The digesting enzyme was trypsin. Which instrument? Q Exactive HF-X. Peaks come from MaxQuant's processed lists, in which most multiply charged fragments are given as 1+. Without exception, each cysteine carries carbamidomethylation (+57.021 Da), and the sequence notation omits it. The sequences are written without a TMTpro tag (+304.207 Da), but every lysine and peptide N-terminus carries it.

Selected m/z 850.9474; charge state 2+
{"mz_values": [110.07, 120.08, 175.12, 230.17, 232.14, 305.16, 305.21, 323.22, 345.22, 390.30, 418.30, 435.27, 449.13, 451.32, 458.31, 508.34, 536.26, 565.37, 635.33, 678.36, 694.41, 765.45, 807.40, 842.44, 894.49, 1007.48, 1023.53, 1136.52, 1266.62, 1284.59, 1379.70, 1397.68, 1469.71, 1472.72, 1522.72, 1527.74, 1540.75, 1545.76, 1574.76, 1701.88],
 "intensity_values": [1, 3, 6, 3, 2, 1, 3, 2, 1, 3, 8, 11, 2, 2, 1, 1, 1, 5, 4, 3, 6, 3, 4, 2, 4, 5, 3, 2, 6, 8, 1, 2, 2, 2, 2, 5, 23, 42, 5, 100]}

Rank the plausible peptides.
1. LFEAEEQDLFR, 99%

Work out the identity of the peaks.
F immonium at 120.08; y1 at 175.12; y2-NH3 at 305.16; whole tag at 305.21; a1 at 390.30; b1 at 418.30; y3 at 435.27; b2 at 565.37; y5 at 678.36; b3 at 694.41; b4 at 765.45; y6 at 807.40; b5 at 894.49; y8 at 1007.48; b6 at 1023.53; y9 at 1136.52; b8 at 1266.62; b9 at 1379.70

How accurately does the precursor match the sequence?
From the calculated m/z, 850.9444, an error of +3.6 ppm follows.